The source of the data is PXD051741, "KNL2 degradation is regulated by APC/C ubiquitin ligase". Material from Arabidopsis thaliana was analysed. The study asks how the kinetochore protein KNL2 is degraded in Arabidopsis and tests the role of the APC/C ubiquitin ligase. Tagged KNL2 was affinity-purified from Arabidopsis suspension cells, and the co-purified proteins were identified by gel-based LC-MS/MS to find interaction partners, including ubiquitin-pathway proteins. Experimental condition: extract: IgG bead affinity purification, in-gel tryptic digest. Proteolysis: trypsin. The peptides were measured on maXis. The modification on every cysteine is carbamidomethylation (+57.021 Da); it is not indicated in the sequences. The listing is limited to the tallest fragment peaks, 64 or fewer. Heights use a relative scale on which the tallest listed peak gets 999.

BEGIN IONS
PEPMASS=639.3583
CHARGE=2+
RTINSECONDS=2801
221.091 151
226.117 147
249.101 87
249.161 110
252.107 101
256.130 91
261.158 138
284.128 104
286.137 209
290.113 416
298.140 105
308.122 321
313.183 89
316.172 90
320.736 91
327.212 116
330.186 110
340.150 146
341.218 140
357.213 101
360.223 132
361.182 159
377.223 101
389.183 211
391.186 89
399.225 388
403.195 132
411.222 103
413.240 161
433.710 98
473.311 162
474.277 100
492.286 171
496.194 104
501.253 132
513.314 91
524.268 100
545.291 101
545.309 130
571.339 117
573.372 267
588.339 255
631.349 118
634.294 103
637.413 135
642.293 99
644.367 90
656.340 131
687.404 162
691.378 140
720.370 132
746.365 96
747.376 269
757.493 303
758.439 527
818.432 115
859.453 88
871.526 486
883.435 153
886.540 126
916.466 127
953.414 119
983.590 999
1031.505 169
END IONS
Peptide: YGSVLAVDLVNK
Conf.: 0.99
Other candidates: none
Modified residues: none
Molecular formula: C58H96N14O18
Theoretical neutral mass: 1276.7027 Da
Precursor mass error: -0.5 ppm
Bonds covered: 9 of 11
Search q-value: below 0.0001
Order taken from the database: Y1-G2, N11-K12
Peak labels: 221.091 (b2); 261.158 (y2); 290.113 (b3-18); 308.122 (b3); 357.213 (GSVL internal); 360.223 (y3); 389.183 (b4-18); 399.225 (LAVD internal); 473.311 (y4); 588.339 (y5); 687.404 (y6); 758.439 (y7); 871.526 (y8)